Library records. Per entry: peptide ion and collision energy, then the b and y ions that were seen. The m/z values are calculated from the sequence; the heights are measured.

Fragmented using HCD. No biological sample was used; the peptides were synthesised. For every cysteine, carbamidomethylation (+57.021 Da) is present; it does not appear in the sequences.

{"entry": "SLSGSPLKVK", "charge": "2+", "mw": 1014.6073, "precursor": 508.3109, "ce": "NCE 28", "msms": [[147.113, 0.05, "y1+"], [201.123, 0.31, "b2+"], [246.181, 0.04, "y2+"], [288.155, 0.06, "b3+"], [292.710, 0.01, "y5++"], [336.226, 0.02, "y6++"], [345.177, 0.01, "b4+"], [364.737, 0.01, "y7++"], [374.276, 0.03, "y3+"], [408.253, 0.29, "y8++"], [432.209, 0.02, "b5+"], [464.795, 0.07, "y9++"], [487.360, 0.01, "y4+"], [584.413, 0.18, "y5+"], [642.346, 0.01, "b7+"], [671.445, 0.06, "y6+"], [728.466, 0.21, "y7+"], [770.441, 0.01, "b8+"], [815.499, 1.00, "y8+"], [869.509, 0.04, "b9+"], [928.583, 0.01, "y9+"]]}

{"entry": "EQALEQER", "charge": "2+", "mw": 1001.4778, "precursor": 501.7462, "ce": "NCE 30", "msms": [[175.119, 0.17, "y1+"], [258.108, 0.17, "b2+"], [304.162, 0.09, "y2+"], [329.146, 0.07, "b3+"], [337.677, 0.08, "y5++"], [373.196, 0.01, "y6++"], [432.220, 0.38, "y3+"], [561.263, 1.00, "y4+"], [674.347, 0.49, "y5+"], [745.384, 0.95, "y6+"]]}

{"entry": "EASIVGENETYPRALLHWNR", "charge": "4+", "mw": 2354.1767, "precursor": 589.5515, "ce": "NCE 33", "msms": [[175.119, 0.15, "y1+"], [201.087, 0.12, "b2+"], [288.119, 0.12, "b3+"], [289.162, 0.03, "y2+"], [306.654, 0.10, "y4++"], [401.203, 0.03, "b4+"], [475.241, 0.15, "y3+"], [557.290, 0.08, "y13+++"], [557.293, 0.08, "b6+"], [581.833, 0.37, "y9++"], [600.304, 0.03, "y14+++"], [612.300, 0.17, "y4+"], [619.311, 0.11, "y15+++"], [652.334, 0.08, "y16+++"], [663.365, 0.32, "y10++"], [713.889, 0.71, "y11++"], [725.384, 0.06, "y5+"], [778.410, 0.30, "y12++"], [835.432, 0.75, "y13++"], [899.953, 0.18, "y14++"], [928.464, 1.00, "y15++"], [977.998, 0.23, "y16++"]]}

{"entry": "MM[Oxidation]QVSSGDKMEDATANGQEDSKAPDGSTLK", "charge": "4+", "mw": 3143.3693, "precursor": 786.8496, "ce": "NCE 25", "msms": [[147.113, 0.13, "y1+"], [279.083, 0.61, "b2+"], [407.142, 0.43, "b3+"], [502.275, 0.20, "y10++"], [505.298, 0.21, "y5+"], [506.210, 0.39, "b4+"], [556.233, 0.08, "b10++"], [593.242, 0.07, "b5+"], [678.267, 0.20, "b12++"], [713.786, 0.19, "b13++"], [716.849, 0.47, "y14++"], [773.871, 0.31, "y15++"], [803.368, 0.08, "y23+++"], [809.389, 0.34, "y16++"], [822.375, 0.26, "y24+++"], [851.385, 0.24, "y25+++"], [859.913, 0.31, "y17++"], [880.396, 1.00, "y26+++"], [895.432, 0.18, "y18++"], [913.419, 0.49, "y27+++"], [952.945, 0.26, "y19++"], [956.105, 0.92, "y28+++"], [1003.542, 0.09, "y10+"], [1005.117, 0.16, "y29+++"], [1017.467, 0.16, "y20++"]]}

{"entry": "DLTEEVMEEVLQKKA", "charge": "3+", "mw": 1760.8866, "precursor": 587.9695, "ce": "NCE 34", "msms": [[218.150, 0.33, "y2+"], [229.118, 0.92, "b2+"], [294.197, 0.05, "y5++"], [330.166, 0.16, "b3+"], [343.732, 0.08, "y6++"], [346.245, 0.29, "y3+"], [408.253, 0.04, "y7++"], [459.209, 0.24, "b4+"], [472.774, 0.08, "y8++"], [474.303, 0.19, "y4+"], [538.294, 0.25, "y9++"], [587.388, 0.28, "y5+"], [587.829, 0.30, "y10++"], [652.350, 0.44, "y11++"], [686.456, 0.13, "y6+"], [687.320, 0.01, "b6+"], [716.871, 0.36, "y12++"], [767.395, 1.00, "y13++"], [772.879, 0.02, "b13++"], [815.499, 0.15, "y7+"], [944.541, 0.17, "y8+"], [947.403, 0.03, "b8+"], [1075.582, 0.22, "y9+"], [1174.650, 0.07, "y10+"], [1303.693, 0.04, "y11+"]]}

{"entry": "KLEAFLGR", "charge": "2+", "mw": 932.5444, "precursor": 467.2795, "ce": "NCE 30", "msms": [[175.119, 0.04, "y1+"], [232.140, 0.03, "y2+"], [242.186, 0.09, "b2+"], [246.650, 0.01, "y4++"], [345.224, 0.05, "y3+"], [371.229, 0.05, "b3+"], [403.232, 0.01, "y7++"], [442.266, 0.02, "b4+"], [492.293, 0.13, "y4+"], [563.330, 0.34, "y5+"], [589.334, 0.02, "b5+"], [692.373, 1.00, "y6+"], [702.419, 0.01, "b6+"], [759.440, 0.01, "b7+"], [805.457, 0.74, "y7+"]]}

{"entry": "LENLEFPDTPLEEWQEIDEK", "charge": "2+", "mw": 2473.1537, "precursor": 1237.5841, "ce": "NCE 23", "msms": [[276.155, 0.08, "y2+"], [357.177, 0.15, "b3+"], [391.182, 0.24, "y3+"], [470.261, 0.07, "b4+"], [504.266, 0.07, "y4+"], [599.304, 0.45, "b5+"], [633.309, 0.18, "y5+"], [746.372, 1.00, "b6+"], [761.368, 0.06, "y6+"], [864.902, 0.04, "y14++"], [938.436, 0.25, "y15++"], [947.447, 0.06, "y7+"], [958.452, 0.05, "b8+"], [1059.499, 0.26, "b9+"], [1415.669, 0.22, "y11+"], [1516.717, 0.05, "y12+"], [1728.796, 0.31, "y14+"], [1875.865, 0.05, "y15+"]]}

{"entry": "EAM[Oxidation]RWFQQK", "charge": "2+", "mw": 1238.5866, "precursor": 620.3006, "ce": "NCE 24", "msms": [[147.113, 0.42, "y1+"], [275.171, 0.49, "y2+"], [403.230, 0.17, "y3+"], [550.298, 0.20, "y4+"], [555.779, 0.52, "y8++"], [690.303, 0.18, "b5+"], [837.371, 0.56, "b6+"], [965.430, 1.00, "b7+"], [1093.488, 0.72, "b8+"]]}

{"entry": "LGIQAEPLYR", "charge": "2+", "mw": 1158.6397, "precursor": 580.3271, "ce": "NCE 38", "msms": [[171.113, 0.15, "b2+"], [175.119, 0.24, "y1+"], [284.197, 0.06, "b3+"], [338.182, 0.10, "y2+"], [339.184, 0.01, "y5++"], [412.255, 0.02, "b4+"], [438.732, 0.01, "y7++"], [451.266, 0.05, "y3+"], [483.293, 0.01, "b5+"], [548.319, 1.00, "y4+"], [677.362, 0.26, "y5+"], [748.399, 0.73, "y6+"], [876.457, 0.42, "y7+"], [989.541, 0.03, "y8+"], [1046.563, 0.14, "y9+"]]}

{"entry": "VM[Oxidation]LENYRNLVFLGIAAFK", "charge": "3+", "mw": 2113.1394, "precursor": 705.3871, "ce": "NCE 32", "msms": [[147.113, 0.19, "y1+"], [183.113, 0.13, "y3++"], [247.111, 0.51, "b2+"], [294.181, 0.25, "y2+"], [360.195, 0.08, "b3+"], [365.218, 0.17, "y3+"], [436.255, 0.22, "y4+"], [461.726, 0.03, "b7++"], [518.748, 0.24, "b8++"], [549.340, 0.05, "y5+"], [575.290, 0.25, "b9++"], [606.361, 0.41, "y6+"], [624.824, 0.06, "b10++"], [719.445, 0.23, "y7+"], [756.440, 0.05, "y13++"], [813.462, 0.18, "y14++"], [866.513, 0.56, "y8+"], [875.471, 0.07, "b15++"], [877.983, 0.30, "y15++"], [934.525, 1.00, "y16++"], [965.582, 0.10, "y9+"], [1008.043, 0.25, "y17++"], [1036.488, 0.11, "b8+"], [1149.572, 0.17, "b9+"], [1248.641, 0.05, "b10+"]]}

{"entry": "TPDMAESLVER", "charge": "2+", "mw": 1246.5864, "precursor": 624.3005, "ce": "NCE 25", "msms": [[175.119, 0.07, "y1+"], [199.108, 0.19, "b2+"], [304.162, 0.06, "y2+"], [314.135, 0.24, "b3+"], [403.230, 0.11, "y3+"], [445.175, 0.18, "b4+"], [516.212, 0.12, "b5+"], [516.314, 0.06, "y4+"], [525.250, 0.04, "y9++"], [573.777, 1.00, "y10++"], [603.346, 0.26, "y5+"], [645.255, 0.08, "b6+"], [732.287, 0.02, "b7+"], [732.389, 0.43, "y6+"], [803.426, 0.59, "y7+"], [845.371, 0.02, "b8+"], [934.466, 0.25, "y8+"], [944.439, 0.02, "b9+"], [1049.493, 0.41, "y9+"], [1146.546, 0.04, "y10+"]]}